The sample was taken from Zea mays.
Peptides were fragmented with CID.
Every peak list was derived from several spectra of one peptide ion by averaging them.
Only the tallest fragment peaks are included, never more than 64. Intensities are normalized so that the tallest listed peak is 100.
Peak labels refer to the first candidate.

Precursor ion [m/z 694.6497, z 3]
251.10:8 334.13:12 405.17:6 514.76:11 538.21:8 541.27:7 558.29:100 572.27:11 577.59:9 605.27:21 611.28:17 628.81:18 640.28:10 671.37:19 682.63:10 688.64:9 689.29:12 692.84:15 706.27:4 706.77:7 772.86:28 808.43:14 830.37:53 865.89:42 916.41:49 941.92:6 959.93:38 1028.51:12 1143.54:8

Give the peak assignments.
y5 = 558.29; y14^2 = 830.37; y16^2 = 916.41; y15^2 = 865.89; y17^2 = 959.93; y13^2 = 772.86; y6 = 671.37; y11^2 = 628.81; y16^3 = 611.28; y12^2 = 692.84; y7 = 808.43; b3-18 = 334.13; y9 = 1028.51; y10^2 = 572.27; y9^2 = 514.76; y17^3 = 640.28; p-18^3 = 688.64; y15^3 = 577.59; b2 = 251.10; y10 = 1143.54; b5 = 538.21; y5-17 = 541.27; b12^2 M+1 = 706.77; b4-18 = 405.17; b12^2 = 706.27

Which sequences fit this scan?
YSTADC[Carbamidomethyl]QIDGYHIPANTR
P(correct): 99%
Lower-ranked matches: none close